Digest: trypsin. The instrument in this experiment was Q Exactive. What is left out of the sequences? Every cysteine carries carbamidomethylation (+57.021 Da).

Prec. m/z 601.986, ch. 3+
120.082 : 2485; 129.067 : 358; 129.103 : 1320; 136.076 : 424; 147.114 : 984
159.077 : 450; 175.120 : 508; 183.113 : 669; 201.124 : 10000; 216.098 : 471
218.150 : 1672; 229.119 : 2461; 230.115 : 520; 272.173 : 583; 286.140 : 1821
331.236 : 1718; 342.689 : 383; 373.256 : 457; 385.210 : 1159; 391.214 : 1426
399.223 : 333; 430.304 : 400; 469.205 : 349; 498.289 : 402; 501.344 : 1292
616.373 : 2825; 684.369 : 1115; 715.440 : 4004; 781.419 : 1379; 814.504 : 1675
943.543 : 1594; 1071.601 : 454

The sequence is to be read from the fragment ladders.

Since the precursor at m/z 601.986 has charge 3+, its neutral mass is 1802.936 Da.

With water plus a proton (19.018) as the starting point, the y ladder from the C-terminus reads:
y1 147.114: +128.096 = K
y2 218.150: +71.036 = A
y3 331.236: +113.086 = L/I
y4 430.304: +99.068 = V
y5 501.344: +71.040 = A
y6 616.373: +115.029 = D
y7 715.440: +99.067 = V
y8 814.504: +99.064 = V
y9 943.543: +129.039 = E
y10 1071.601: +128.058 = Q
How far from the last y ion to MH+? 732.34 = an unresolved gap

b ions: N-terminus first, starting mass one proton (1.007):
b2 229.119: +228.112 = a gap, perhaps D + L/I, or E + V, or M + P
b3 286.140: +57.021 = G

Joining the ladders at b 286.140 and y 1071.601: 447.21 = an unresolved gap

So far the sequence reads {228.112}G{447.21}QEVVDAVLAK, with masses in place of the unread parts. Read L as L or I.

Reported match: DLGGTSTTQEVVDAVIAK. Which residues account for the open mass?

Gap 228.112 -> DL (228.111)
Gap 447.21 -> GTSTT (447.197)
Its calculated mass is 1802.926 Da, and the precursor gives 1802.936.

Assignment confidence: high, 99%
Assigned peaks:
129.10: y1-H2O+
147.11: y1+
159.08: internal-GT
201.12: a2+
216.10: internal-GGT
218.15: y2+
229.12: b2+
230.12: internal-TQ
286.14: b3+
331.24: y3+
385.21: internal-VVDA
399.22: internal-DAVI
430.30: y4+
501.34: y5+
616.37: y6+
715.44: y7+
814.50: y8+
943.54: y9+
1071.60: y10+